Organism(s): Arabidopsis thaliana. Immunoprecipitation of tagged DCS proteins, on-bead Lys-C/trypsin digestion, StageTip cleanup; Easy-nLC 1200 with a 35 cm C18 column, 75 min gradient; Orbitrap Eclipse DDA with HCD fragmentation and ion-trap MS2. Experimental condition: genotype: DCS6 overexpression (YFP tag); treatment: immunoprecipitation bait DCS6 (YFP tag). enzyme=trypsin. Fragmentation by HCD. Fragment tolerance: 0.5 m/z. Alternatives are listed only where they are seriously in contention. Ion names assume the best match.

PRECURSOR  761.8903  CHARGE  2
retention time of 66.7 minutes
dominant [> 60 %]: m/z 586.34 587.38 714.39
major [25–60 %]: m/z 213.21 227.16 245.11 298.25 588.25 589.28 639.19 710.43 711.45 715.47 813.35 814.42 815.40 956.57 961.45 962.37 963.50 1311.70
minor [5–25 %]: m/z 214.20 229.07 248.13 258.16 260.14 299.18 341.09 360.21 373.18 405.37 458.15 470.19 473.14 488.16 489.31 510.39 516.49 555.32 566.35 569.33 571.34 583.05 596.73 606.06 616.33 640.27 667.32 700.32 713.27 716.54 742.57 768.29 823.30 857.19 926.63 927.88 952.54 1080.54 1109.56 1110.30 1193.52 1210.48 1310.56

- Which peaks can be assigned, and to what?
  b2 213.21, y2 227.16, y3 298.25, y5 510.39, y6 639.19, b6 700.32, y7 710.43, b7 813.35, y8 823.30, y10 1080.54, b10-NH3 1109.56, y12 1310.56

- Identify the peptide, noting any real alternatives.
  1. LVDDEQLAELVAAH 0.98

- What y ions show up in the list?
  y2, y3, y5, y6, y7, y8, y10 and y12.

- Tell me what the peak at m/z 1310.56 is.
  For m/z 1310.56, the assignment is y12: the last 12 residues (DDEQLAELVAAH), charge 1+.

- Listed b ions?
  b2, b6 and b7.